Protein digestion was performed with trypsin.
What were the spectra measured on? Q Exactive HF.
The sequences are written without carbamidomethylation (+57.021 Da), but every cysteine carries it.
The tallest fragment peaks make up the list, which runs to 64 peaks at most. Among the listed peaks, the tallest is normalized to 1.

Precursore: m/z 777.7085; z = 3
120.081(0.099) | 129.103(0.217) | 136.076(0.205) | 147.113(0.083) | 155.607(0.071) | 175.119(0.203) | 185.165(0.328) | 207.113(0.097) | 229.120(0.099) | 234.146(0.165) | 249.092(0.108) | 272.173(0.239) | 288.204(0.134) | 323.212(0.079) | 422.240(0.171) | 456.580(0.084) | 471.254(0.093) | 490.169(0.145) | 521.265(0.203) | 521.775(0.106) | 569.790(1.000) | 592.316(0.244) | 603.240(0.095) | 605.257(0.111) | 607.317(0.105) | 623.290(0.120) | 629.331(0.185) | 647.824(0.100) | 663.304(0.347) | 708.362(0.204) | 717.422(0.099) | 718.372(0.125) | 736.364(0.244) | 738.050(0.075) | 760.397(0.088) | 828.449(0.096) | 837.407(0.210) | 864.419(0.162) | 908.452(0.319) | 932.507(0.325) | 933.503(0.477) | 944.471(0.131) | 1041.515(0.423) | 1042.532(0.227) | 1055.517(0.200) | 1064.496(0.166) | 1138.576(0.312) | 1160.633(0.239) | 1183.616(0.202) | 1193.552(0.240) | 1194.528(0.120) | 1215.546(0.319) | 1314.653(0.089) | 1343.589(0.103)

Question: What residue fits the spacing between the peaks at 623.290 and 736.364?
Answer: The gap is 113.074, which matches leucine or isoleucine (L/I), residue mass 113.084.

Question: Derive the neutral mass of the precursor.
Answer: 2330.104 Da = 3 × (m/z − 1.00728).

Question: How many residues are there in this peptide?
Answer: The peptide is 20 residues long.

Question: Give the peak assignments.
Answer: y1 +R (175.119), y2 +I (288.204), y5 +PDE (629.331), y8 +SVE (944.471), y9 +P (1041.515), y9++ (521.265), y10 +P (1138.576), y10++ (569.790), b2 +EV (229.120), b5 +EHQ (623.290), b6 +I (736.364), b7 +Q (864.419), b9 +EA (1064.496), b10 +E (1193.552), b5-H2O (605.257)

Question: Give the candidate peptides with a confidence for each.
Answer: EVEHQIQEAEPPSVEPDEIR (confident)
Probable second peptide in the scan: VIQCFAETGQFQK (2+, m/z 778.38): y1 (147.113), y3 (422.240), y5 (607.317), y7 (837.407), y8 (908.452), y9 (1055.517), y10 (1215.546)